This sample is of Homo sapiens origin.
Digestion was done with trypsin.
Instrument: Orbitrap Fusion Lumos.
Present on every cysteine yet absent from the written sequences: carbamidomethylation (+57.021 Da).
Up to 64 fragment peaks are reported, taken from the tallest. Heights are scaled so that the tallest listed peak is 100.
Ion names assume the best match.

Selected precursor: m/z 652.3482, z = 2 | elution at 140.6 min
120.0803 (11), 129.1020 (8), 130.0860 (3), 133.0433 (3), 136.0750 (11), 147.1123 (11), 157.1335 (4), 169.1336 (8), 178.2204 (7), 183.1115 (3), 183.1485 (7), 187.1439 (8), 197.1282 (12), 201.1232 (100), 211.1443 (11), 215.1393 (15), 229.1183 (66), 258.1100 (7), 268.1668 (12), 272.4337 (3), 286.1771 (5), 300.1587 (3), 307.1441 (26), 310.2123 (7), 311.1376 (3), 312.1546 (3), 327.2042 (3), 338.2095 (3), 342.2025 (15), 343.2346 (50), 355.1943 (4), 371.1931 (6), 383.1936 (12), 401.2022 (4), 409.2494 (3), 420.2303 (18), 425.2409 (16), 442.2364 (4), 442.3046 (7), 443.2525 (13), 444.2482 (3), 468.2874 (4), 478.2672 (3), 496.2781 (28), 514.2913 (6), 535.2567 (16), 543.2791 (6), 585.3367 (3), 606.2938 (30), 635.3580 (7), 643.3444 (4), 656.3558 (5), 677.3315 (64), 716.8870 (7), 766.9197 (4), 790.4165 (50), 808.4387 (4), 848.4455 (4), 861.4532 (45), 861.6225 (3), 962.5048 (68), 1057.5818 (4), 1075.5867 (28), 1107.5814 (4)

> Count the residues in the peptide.
It contains 12 residues.

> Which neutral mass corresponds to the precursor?
With 1.00728 as the proton mass, (m/z − 1.00728) × 2 = 1302.682 Da.

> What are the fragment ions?
147.1123 = y_1 +K; 307.1441 = y_2 +C; 420.2303 = y_3 +L; 535.2567 = y_4 +D; 606.2938 = y_5 +A; 677.3315 = y_6 +A; 790.4165 = y_7 +I; 861.4532 = y_8 +A; 962.5048 = y_9 +T; 1075.5867 = y_10 +L; 229.1183 = b_2 +DI; 342.2025 = b_3 +L; 443.2525 = b_4 +T; 514.2913 = b_5 +A; 129.1020 = y_1-H2O; 130.0860 = y_1-NH3; 1057.5818 = y_10-H2O; 425.2409 = b_4-H2O; 496.2781 = b_5-H2O; 201.1232 = a_2; 643.3444 = precursor-H2O++; 187.1439 = internal LT-CO; 197.1282 = internal LT-H2O; 215.1393 = internal LT; 258.1100 = internal AAD; 268.1668 = internal LTA-H2O; 286.1771 = internal LTA; 300.1587 = internal ADL; 327.2042 = internal AIAA; 371.1931 = internal IAAD; 133.0433 = immonium C(cam)

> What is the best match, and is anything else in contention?
1. DILTAIAADLCK - very high, 99%

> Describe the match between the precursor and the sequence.
With a calculated m/z of 652.3499, the error comes to -2.7 ppm.

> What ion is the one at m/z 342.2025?
You are looking at b_3 at m/z 342.2025, which corresponds to the first 3 residues (DIL), charge 1+.